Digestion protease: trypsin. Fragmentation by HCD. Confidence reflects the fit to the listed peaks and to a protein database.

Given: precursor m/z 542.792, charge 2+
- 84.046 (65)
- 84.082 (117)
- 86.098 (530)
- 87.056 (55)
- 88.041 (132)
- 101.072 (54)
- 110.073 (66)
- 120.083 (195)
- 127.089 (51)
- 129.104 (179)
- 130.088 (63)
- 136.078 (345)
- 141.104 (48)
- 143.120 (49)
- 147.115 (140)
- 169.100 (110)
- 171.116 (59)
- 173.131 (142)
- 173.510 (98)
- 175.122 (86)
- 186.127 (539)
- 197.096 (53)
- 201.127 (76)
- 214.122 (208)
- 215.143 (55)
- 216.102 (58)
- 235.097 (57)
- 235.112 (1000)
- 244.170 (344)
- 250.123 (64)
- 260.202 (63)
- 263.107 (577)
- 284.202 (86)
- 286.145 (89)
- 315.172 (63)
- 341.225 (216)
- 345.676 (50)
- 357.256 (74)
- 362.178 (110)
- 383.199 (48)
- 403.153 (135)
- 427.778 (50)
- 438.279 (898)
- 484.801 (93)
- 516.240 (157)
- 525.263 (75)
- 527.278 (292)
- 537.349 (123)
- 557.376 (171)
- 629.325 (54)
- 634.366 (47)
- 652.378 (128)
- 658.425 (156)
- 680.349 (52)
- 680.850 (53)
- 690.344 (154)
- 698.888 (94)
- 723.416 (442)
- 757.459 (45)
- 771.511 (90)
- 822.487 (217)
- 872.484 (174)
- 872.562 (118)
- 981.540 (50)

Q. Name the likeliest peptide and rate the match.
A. DFVADVPPPK
ID confidence: secure
Competing matches: -

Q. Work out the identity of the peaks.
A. y1+ at 147.115, y2+ at 244.170, y3+ at 341.225, y4+ at 438.279, y5+ at 537.349, y6+ at 652.378, y7+ at 723.416, y8+ at 822.487, b2+ at 263.107, b3+ at 362.178, y1-H2O+ at 129.104, y1-NH3+ at 130.088, y6-H2O+ at 634.366, a1+ at 88.041, a2+ at 235.112, int. VA-CO at 143.120, int. VA at 171.116, int. VAD at 286.145, int. ADVP at 383.199, imm K-NH3 at 84.082, imm F at 120.083

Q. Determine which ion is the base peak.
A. m/z 235.112 is labelled a2+, which refers to the first 2 residues (DF), charge 1+, minus CO.

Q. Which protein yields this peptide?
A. Zuotin (ZUO1, P32527), residues 168 to 177.

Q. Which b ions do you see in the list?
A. b2 and b3.